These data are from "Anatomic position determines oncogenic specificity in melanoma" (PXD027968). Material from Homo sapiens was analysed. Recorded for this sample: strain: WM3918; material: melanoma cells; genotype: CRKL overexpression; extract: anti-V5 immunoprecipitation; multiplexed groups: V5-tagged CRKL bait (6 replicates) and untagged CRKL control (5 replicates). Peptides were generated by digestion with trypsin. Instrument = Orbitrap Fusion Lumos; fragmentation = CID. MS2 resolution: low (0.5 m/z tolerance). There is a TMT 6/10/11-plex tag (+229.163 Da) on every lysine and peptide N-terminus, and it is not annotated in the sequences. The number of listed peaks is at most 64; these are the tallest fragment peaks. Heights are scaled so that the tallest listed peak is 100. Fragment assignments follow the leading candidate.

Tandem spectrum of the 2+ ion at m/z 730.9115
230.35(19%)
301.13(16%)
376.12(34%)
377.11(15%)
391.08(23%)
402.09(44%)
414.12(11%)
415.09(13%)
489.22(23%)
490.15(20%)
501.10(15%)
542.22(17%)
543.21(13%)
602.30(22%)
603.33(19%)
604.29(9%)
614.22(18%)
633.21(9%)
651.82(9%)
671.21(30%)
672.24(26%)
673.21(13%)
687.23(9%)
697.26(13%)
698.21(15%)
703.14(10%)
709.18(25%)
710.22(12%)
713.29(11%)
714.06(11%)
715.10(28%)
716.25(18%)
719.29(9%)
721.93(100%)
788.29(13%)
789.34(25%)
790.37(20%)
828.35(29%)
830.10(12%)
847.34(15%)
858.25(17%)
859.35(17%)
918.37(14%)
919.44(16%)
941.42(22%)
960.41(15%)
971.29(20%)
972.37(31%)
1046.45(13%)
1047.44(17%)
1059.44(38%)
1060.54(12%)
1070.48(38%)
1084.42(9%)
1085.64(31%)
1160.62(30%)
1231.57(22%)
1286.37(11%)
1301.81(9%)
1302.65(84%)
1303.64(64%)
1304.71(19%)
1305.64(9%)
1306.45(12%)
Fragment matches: y3 at 391.08, y5 at 633.21, y7 at 847.34, y8 at 960.41, y9 at 1059.44, b2 at 402.09, b3 at 501.10, b4 at 614.22, b6 at 828.35, b7 at 941.42, b8 at 1070.48, b5-H2O at 697.26, precursor-H2O²⁺ at 721.93, y9 iso1 at 1060.54
Call: GDVLTLLESER 0.99
PTMs: only the fixed ones; Molecular formula: C60[13C]4H110N15[15N]O22; Intensity explained: 29%; Backbone bonds with an ion: 6 of 10; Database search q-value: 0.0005; Protein match: Small ribosomal subunit protein eS28 (RPS28, P62857); Protein positions: 53-63; Order taken from the database: G1-D2, T5-L6, S9-R11